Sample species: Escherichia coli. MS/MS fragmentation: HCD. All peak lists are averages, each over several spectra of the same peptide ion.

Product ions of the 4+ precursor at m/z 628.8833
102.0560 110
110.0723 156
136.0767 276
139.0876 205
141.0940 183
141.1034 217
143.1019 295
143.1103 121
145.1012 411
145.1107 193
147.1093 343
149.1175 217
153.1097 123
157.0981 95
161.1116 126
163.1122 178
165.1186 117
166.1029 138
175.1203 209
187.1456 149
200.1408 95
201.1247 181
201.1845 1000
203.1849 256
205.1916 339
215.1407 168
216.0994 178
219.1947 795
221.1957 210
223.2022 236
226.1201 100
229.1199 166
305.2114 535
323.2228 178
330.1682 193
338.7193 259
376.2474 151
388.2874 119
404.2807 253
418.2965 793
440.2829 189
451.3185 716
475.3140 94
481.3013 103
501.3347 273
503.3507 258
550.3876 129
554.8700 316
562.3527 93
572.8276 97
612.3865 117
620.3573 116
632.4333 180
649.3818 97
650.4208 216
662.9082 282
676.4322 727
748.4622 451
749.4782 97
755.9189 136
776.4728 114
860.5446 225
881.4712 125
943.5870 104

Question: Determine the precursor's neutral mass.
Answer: From (m/z − 1.00728) × 4 we get 2511.504 Da.

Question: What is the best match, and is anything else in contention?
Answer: (itraq8)-LTLDITNLTDK(itraq8)PQK(itraq8)
Posterior probability: 99%

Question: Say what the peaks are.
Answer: 305.21 whole tag, 330.17 internal-TLD, 338.72 y3^2+, 418.30 b1, 451.32 y1, 501.33 b2-H2O, 554.87 y4^2+, 562.35 y2-NH3, 612.39 y5^2+, 632.43 b3, 649.38 internal-TDK(itraq8), 662.91 y6^2+, 676.43 y3, 776.47 y8^2+, 860.54 b5, 943.59 b6-H2O